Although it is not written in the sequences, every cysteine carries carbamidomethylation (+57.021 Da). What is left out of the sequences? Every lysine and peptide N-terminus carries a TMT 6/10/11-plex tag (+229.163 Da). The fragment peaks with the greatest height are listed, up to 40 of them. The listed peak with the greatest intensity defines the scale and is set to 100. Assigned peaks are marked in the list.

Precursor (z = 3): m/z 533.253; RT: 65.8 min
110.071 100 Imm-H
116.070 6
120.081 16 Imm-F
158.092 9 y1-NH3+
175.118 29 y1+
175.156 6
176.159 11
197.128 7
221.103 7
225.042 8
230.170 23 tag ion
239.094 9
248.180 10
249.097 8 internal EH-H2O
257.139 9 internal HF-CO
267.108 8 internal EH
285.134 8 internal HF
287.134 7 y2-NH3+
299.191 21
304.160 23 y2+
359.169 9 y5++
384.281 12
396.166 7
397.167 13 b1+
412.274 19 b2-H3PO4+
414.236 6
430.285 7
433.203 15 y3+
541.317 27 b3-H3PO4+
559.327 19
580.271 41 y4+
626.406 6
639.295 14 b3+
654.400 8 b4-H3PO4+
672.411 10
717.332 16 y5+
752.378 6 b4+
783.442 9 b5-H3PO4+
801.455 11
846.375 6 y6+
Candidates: {"S(+79.97)IELEHFEER": "almost certain, 99%"}
Molecular formula: C64[13C]4H106N16[15N]O25P
Theoretical neutral mass: 1596.7388 Da
Explained intensity: 72%
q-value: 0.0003
From protein: Serine/threonine-protein kinase DCLK2 (DCLK2, Q8N568)
Location: 6-15
Organism: Homo sapiens
Residues the ladder does not order: I2-E3

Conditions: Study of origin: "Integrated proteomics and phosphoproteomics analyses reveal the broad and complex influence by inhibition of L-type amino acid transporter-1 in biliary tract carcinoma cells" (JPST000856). Sample from Homo sapiens. Experimental condition: strain: KKU-100; material: biliary tract cancer cells; extract: IMAC phosphopeptide enrichment. Enzyme: trypsin. Acquired on Q Exactive.